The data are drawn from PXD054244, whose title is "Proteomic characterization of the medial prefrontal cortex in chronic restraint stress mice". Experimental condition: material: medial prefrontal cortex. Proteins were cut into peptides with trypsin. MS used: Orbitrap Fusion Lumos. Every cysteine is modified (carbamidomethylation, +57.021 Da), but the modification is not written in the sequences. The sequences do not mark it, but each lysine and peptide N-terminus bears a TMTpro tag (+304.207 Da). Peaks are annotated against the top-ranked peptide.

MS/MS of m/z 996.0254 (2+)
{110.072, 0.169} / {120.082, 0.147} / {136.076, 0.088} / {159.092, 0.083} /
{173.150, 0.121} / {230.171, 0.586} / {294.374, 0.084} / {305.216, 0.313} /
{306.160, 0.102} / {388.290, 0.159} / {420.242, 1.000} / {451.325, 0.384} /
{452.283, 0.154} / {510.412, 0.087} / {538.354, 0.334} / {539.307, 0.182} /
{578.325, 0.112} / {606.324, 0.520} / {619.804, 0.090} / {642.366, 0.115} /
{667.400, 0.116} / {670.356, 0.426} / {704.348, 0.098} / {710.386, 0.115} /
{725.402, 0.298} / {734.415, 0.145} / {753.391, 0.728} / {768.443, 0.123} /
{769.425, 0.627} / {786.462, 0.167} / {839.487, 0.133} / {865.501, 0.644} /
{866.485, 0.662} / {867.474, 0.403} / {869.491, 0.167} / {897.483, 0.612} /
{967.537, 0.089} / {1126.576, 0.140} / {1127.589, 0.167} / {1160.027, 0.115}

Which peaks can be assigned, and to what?
451.325 -> y1 +K, 538.354 -> y2 +S, 667.400 -> y3 +E, 768.443 -> y4 +T, 865.501 -> y5 +P, 420.242 -> b1 +D, 606.324 -> b2 +W, 753.391 -> b3 +F, 866.485 -> b4 +I, 1126.576 -> b6 +EM, 578.325 -> a2, 725.402 -> a3, 120.082 -> imm. F, 159.092 -> imm. W, 305.216 -> cleaved tag, 1127.589 -> b6 isotope

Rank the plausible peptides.
- DWFIEMPTESK | confident